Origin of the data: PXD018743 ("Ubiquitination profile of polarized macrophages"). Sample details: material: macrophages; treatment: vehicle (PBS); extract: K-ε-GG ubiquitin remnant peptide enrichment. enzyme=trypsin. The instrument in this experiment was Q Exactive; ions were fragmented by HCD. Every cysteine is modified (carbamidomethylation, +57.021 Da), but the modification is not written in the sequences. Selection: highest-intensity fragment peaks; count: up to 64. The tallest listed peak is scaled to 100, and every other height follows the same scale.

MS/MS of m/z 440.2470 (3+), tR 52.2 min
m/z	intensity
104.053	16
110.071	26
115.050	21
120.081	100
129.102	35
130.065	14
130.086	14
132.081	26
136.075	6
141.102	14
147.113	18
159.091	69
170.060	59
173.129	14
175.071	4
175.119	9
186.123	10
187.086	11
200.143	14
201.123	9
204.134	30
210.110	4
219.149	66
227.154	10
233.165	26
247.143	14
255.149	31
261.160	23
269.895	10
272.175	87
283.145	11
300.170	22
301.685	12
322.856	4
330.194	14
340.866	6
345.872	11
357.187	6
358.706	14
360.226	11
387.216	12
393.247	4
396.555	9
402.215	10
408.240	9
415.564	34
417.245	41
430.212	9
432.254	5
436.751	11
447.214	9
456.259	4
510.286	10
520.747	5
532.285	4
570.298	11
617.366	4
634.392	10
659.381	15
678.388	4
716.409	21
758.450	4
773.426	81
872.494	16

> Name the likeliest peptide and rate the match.
  WIFVGGK(gg)GGVGK (very strong)

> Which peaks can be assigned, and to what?
115.050: internal GG; 120.081: imm. F; 129.102: y1-H2O; 130.086: y1-NH3; 147.113: y1; 159.091: imm. W; 186.123: y2-H2O; 204.134: y2; 219.149: internal FV-CO; 233.165: internal IF-CO; 247.143: internal FV; 261.160: internal IF; 272.175: a2; 300.170: b2; 330.194: y6++; 357.187: internal GGK(gg); 358.706: y7++; 360.226: y4; 387.216: y8++; 417.245: y5; 436.751: y9++; 456.259: internal VGGK(gg); 510.286: y10++; 659.381: y6; 716.409: y7; 773.426: y8; 872.494: y9

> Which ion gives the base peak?
Peak at m/z 120.081, assigned imm. F: the immonium ion of phenylalanine.